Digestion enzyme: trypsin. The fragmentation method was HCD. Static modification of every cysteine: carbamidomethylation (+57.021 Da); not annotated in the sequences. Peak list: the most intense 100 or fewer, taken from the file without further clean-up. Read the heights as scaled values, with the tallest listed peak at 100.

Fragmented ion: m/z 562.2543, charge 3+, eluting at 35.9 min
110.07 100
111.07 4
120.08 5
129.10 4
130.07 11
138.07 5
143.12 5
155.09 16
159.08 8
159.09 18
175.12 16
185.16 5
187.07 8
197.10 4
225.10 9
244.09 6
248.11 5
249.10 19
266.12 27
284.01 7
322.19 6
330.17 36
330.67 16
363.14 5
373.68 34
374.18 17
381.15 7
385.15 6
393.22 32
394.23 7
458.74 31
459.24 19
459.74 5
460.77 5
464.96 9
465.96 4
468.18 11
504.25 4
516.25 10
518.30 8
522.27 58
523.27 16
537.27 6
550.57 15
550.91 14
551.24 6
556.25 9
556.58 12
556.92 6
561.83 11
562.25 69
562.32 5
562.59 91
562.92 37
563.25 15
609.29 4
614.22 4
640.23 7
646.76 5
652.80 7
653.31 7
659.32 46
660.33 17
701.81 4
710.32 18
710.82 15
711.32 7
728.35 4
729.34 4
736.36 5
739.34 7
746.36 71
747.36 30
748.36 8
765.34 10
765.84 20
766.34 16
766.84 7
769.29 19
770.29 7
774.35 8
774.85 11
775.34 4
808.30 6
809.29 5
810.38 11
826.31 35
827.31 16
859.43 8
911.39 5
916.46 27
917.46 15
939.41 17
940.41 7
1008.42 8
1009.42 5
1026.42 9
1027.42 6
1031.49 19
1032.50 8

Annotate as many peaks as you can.
y(1) +R (175.12); y(2) +F (322.19); y(3) +A (393.22); y(4) +E (522.27); y(5) +H (659.32); y(5)^2+ (330.17); y(6) +S (746.36); y(6)^2+ (373.68); y(7) +L (859.43); y(8) +G (916.46); y(8)^2+ (458.74); y(9) +N[+0.9840] (1031.49); y(9)^2+ (516.25); y(10)^2+ +W (609.29); y(11)^2+ +S (652.80); y(12)^2+ +D (710.32); y(13)^2+ +Q (774.35); b(2) +HQ (266.12); b(3) +D (381.15); b(4) +S (468.18); b(6) +WN[+0.9840] (769.29); b(6)^2+ (385.15); b(7) +G (826.31); b(9) +LS (1026.42); b(11)^2+ +HE (646.76); y(4)-H2O (504.25); y(6)-H2O (728.35); y(13)-H2O^2+ (765.34); y(13)-NH3^2+ (765.84); b(2)-H2O (248.11); b(2)-NH3 (249.10); b(3)-H2O (363.14); b(7)-H2O (808.30); b(7)-NH3 (809.29); b(9)-H2O (1008.42); precursor-H2O^3+ (556.25); precursor^3+ (562.25); int(SH-CO) (197.10); int(SH) (225.10); int(QD) (244.09); Imm-H (110.07); Imm-F (120.08); Imm-W (159.09); Imm-H M+1 (111.07); y(5)^2+ M+1 (330.67); y(6)^2+ M+1 (374.18); y(3) M+1 (394.23); y(8)^2+ M+1 (459.24); y(8)^2+ M+2 (459.74); y(4) M+1 (523.27); precursor-H2O^3+ M+1 (556.58); precursor-H2O^3+ M+2 (556.92); precursor^3+ M+1 (562.59); precursor^3+ M+2 (562.92); precursor^3+ M+3 (563.25); y(11)^2+ M+1 (653.31); y(5) M+1 (660.33); y(12)^2+ M+1 (710.82); y(12)^2+ M+2 (711.32); y(6) M+1 (747.36); y(6) M+2 (748.36); y(13)-NH3^2+ M+1 (766.34); y(13)-NH3^2+ M+2 (766.84); b(6) M+1 (770.29); y(13)^2+ M+1 (774.85); y(13)^2+ M+2 (775.34); b(7) M+1 (827.31); y(8) M+1 (917.46); b(9)-H2O M+1 (1009.42); b(9) M+1 (1027.42); y(9) M+1 (1032.50)

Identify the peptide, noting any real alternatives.
HQDSWN[+0.9840]GLSHEAFR
ID confidence: 99%
Other contenders: none in contention

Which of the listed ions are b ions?
b2, b3, b4, b6, b7, b9 and b11.